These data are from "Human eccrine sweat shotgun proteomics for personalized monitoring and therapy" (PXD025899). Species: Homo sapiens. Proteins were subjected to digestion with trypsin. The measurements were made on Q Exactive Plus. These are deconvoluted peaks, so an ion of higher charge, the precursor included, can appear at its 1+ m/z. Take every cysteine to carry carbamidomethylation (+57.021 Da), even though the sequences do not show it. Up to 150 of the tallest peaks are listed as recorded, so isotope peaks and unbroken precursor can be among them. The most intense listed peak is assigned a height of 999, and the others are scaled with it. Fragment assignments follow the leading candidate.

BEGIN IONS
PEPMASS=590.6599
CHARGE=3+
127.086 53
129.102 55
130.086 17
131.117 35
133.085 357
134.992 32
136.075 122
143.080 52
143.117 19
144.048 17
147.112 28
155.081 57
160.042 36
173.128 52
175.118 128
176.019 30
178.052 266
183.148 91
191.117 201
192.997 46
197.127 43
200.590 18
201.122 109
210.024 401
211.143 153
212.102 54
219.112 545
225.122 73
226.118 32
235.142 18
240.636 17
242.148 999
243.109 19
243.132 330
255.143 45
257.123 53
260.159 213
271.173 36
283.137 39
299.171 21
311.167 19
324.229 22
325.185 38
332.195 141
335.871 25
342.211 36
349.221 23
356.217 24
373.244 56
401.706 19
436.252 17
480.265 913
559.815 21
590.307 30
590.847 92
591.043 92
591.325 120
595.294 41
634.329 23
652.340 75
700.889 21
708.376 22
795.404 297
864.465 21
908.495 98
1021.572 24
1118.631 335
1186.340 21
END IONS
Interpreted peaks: 175.118 y(1), 480.265 y(4), 240.636 y(4)(2+), 595.294 y(5), 708.376 y(6), 795.404 y(7), 908.495 y(8), 1021.572 y(9), 1118.631 y(10), 559.815 y(10)(2+), 700.889 y(14)(2+), 143.080 b(2), 257.123 b(4), 652.340 b(9), 634.329 b(9)-18, 212.102 internal-GPG, 226.118 internal-PGA, 283.137 internal-GPGA, 299.171 internal-AGGL, 325.185 internal-GLGP, 436.252 internal-PGAPL
Call: AAGGLGPGAPLISLDPAHR
Probability correct: 99%
Chemical formula: C78H128N24O23
Calculated mass: 1768.9584 Da
Precursor error: -0.3 ppm
Intensity explained: 31%
Measured neutral mass: 1768.958 Da